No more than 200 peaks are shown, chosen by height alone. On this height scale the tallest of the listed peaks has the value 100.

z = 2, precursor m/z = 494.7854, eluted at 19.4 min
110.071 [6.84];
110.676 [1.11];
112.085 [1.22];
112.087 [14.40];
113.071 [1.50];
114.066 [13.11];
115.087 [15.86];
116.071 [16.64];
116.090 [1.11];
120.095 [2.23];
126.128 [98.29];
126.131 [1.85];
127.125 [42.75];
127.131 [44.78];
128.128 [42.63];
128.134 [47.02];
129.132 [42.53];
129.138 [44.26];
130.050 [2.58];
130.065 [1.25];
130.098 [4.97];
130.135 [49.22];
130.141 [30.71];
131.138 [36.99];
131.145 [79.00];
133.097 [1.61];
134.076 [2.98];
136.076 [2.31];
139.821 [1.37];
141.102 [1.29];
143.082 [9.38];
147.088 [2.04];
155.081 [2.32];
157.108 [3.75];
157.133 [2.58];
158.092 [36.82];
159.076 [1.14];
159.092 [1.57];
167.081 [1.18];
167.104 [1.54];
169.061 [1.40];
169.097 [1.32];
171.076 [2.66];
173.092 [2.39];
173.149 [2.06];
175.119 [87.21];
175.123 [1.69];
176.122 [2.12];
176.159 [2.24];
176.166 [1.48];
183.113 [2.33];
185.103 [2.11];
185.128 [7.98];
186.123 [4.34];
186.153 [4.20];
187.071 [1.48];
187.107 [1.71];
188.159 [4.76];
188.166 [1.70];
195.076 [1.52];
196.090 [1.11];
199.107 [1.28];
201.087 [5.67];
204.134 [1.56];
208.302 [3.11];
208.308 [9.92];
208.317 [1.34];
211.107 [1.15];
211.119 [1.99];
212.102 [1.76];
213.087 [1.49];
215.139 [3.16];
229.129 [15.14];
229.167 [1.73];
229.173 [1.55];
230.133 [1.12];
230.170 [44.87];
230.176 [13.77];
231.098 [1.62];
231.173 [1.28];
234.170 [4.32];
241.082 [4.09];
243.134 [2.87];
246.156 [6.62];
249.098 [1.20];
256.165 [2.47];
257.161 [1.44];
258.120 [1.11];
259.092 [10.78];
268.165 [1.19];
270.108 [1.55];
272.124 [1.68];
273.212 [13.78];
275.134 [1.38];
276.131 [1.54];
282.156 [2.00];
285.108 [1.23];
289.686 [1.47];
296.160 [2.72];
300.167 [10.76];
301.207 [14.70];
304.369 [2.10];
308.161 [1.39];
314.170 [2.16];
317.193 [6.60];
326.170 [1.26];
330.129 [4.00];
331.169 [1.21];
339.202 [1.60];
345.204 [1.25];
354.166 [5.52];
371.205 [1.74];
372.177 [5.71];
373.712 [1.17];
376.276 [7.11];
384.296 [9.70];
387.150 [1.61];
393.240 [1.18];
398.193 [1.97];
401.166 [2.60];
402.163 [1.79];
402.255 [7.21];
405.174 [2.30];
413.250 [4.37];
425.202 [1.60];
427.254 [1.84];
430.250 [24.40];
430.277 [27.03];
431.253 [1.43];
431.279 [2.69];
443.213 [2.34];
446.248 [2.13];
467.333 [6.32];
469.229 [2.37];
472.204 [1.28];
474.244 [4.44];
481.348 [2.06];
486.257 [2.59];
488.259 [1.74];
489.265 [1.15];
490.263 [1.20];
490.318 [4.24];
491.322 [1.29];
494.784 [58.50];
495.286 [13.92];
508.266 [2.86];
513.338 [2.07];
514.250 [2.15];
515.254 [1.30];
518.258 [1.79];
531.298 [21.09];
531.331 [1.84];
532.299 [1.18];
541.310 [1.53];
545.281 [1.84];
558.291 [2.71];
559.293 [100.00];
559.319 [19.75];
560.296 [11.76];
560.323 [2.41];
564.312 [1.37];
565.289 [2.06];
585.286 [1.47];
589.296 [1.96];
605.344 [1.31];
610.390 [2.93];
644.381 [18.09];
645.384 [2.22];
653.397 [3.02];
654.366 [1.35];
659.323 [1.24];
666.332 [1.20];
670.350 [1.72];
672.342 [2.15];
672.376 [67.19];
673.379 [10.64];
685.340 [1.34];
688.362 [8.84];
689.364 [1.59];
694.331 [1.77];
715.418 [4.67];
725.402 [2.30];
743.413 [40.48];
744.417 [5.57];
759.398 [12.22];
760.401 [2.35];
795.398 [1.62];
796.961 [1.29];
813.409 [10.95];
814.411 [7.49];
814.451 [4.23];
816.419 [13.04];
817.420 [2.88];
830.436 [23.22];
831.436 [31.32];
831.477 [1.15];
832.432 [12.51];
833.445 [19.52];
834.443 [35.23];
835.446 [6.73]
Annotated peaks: 175.119 y1, 246.156 y2, 317.193 y3, 430.277 y4, 559.319 y5, 688.362 y6, 301.207 b1, 430.250 b2, 559.293 b3, 672.376 b4, 743.413 b5, 814.451 b6, 157.108 y1-H2O, 158.092 y1-NH3, 229.129 y2-NH3, 300.167 y3-NH3, 413.250 y4-NH3, 541.310 y5-H2O, 670.350 y6-H2O, 654.366 b4-H2O, 725.402 b5-H2O, 273.212 a1, 402.255 a2, 531.298 a3, 644.381 a4, 715.418 a5, 494.784 precursor++, 115.087 internal AA-CO, 143.082 internal AA, 157.133 internal LA-CO, 185.128 internal LA, 215.139 internal EL-CO, 231.098 internal EE-CO, 241.082 internal EE-H2O, 243.134 internal EL, 256.165 internal LAA, 259.092 internal EE, 296.160 internal ELA-H2O, 314.170 internal ELA, 354.166 internal EEL-H2O, 372.177 internal EEL, 443.213 internal EELA, 112.087 R-NH3 immonium, 230.170 cleaved tag, 126.128 tag reporter, 126.131 tag reporter, 127.125 tag reporter, 127.131 tag reporter, 128.128 tag reporter, 128.134 tag reporter, 129.132 tag reporter, 129.138 tag reporter, 130.135 tag reporter, 130.141 tag reporter, 131.138 tag reporter, 131.145 tag reporter, 116.090 internal AA-CO isotope, 176.122 y1 isotope, 230.133 y2-NH3 isotope, 231.173 cleaved tag isotope, 431.253 b2 isotope, 431.279 y4 isotope, 495.286 precursor++ isotope, 532.299 a3 isotope, 560.296 b3 isotope, 560.323 y5 isotope, 645.384 a4 isotope, 673.379 b4 isotope, 689.364 y6 isotope, 744.417 b5 isotope
Best match: (+229.16)-AEELAAR, 99%
Elemental formula: C39[13C]4H74N11[15N]O14
Calculated mass: 987.5552 Da
Precursor error: +1.1 ppm
Matched intensity: 74%
Observed mass: 987.556 Da

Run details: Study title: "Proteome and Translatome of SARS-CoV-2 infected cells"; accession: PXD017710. The specimen is from Homo sapiens. Experimental condition: run type: fraction series; material: cells; fraction: 1. Cleavage enzyme: trypsin. Spectra were recorded on Q Exactive HF using HCD fragmentation.